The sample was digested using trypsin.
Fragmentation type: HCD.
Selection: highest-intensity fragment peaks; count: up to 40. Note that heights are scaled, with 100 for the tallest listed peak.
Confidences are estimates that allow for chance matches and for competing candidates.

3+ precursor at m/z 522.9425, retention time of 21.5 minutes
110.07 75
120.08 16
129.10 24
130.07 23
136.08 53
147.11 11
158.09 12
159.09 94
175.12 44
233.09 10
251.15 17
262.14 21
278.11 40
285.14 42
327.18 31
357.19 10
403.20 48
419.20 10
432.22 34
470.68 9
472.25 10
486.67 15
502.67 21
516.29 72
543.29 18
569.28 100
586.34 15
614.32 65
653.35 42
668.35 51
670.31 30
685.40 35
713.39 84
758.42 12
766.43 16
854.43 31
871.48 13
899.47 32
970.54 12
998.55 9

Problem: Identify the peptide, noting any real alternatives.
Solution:
* SRVEAAVWVHQER	0.99

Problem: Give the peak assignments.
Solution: 569.28 y4 | 159.09 immonium W | 713.39 b7 | 110.07 immonium H | 614.32 b6 | 668.35 y5 | 175.12 y1 | 285.14 y4 2+ | 685.40 a7 | 432.22 y3 | 899.47 b8 | 854.43 y6 | 543.29 b5 | 871.48 a8 | 158.09 y1-NH3 | 970.54 a9 | 419.20 y6-NH3 2+ | 472.25 b4 | 357.19 internal-AVW | 998.55 b9
Probable second peptide in the scan: YNLHLGGNR (2+, m/z 522.27): 278.11 b2 | 403.20 y4 | 516.29 y5 | 653.35 y6 | 766.43 y7